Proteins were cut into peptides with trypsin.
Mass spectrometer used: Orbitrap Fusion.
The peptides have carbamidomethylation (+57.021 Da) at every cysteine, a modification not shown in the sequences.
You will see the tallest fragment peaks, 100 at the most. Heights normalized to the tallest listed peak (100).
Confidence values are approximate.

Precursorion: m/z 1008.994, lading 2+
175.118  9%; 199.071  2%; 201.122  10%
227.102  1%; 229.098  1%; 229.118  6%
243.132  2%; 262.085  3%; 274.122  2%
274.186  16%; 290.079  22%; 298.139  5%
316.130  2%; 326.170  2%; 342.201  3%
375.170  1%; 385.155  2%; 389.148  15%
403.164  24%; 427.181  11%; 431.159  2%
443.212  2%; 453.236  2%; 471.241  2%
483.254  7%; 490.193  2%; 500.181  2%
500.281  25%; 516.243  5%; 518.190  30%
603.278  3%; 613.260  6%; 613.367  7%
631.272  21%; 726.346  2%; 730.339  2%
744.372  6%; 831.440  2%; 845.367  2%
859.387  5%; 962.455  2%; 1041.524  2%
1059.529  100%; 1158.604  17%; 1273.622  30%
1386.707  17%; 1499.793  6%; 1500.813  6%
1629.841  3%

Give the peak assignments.
y1 (175.118) | y2 (274.186) | y4 (500.281) | y5 (613.367) | y7 (831.440) | y9 (1059.529) | y10 (1158.604) | y11 (1273.622) | y12 (1386.707) | y13 (1499.793) | b2 (229.118) | b3 (389.148) | b4 (518.190) | b5 (631.272) | b7 (859.387) | y4-17 (483.254) | y9-18 (1041.524) | b4-18 (500.181) | b5-18 (613.260) | b6-18 (726.346) | a2 (201.122) | a4 (490.193) | a5 (603.278) | int PE (227.102) | int PM (229.098) | int EL (243.132) | int CE-28 (262.085) | int IC (274.122) | int CE (290.079) | int PMS (316.130) | int PEV (326.170) | int LLD (342.201) | int ICE-18 (385.155) | int ICE (403.164) | int ELLD (471.241) | int ICEL (516.243)

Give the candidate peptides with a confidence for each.
1. DICELLDVPMSMLPEVR | 99%

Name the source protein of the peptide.
Glycerol kinase (glpK, Q5LWR1, Ruegeria pomeroyi), residues 200 to 216.